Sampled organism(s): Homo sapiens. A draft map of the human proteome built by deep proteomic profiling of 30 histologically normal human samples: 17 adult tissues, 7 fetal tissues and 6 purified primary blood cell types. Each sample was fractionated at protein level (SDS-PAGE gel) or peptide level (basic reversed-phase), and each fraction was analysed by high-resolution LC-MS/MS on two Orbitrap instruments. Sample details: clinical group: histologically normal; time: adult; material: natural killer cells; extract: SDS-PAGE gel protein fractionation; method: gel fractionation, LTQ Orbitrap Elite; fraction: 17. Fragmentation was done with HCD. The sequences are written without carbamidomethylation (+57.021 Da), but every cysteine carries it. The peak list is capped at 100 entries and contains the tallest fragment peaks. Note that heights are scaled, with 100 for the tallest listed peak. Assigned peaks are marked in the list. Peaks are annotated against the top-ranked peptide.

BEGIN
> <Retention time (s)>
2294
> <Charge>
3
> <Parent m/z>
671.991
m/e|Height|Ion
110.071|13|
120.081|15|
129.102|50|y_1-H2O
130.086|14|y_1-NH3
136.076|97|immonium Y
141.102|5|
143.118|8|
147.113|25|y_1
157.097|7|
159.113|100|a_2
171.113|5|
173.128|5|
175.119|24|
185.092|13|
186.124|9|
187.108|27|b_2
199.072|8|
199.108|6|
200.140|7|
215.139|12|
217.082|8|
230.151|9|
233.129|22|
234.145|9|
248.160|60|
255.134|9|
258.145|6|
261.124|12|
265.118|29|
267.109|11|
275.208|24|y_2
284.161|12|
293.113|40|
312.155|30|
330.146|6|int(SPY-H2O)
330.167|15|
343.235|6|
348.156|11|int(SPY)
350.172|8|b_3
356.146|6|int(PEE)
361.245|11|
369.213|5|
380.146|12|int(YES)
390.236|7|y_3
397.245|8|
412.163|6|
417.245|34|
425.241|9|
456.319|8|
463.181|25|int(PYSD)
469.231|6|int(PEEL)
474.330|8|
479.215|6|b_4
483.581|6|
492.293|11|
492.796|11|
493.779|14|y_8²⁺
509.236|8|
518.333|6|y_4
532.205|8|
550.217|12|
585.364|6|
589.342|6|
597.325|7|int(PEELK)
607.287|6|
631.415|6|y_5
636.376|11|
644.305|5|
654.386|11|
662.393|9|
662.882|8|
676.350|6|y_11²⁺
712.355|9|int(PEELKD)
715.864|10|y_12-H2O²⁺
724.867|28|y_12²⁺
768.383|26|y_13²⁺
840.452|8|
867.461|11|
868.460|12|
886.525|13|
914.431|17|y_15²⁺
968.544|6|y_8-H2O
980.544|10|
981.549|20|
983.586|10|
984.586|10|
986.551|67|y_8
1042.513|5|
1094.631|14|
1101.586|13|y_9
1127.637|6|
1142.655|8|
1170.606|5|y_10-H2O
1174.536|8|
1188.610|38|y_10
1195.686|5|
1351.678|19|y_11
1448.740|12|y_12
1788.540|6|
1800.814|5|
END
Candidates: {"SVYESPYSDPEELKDKK": "99%"}
Formula: C89H136N20O33 | Calculated mass: 2012.9579 Da | Protein: Tyrosine-protein kinase ZAP-70 (ZAP70, P43403) | Residues: 313-329 | Protein's organism: Homo sapiens | Measured neutral mass: 2012.951 Da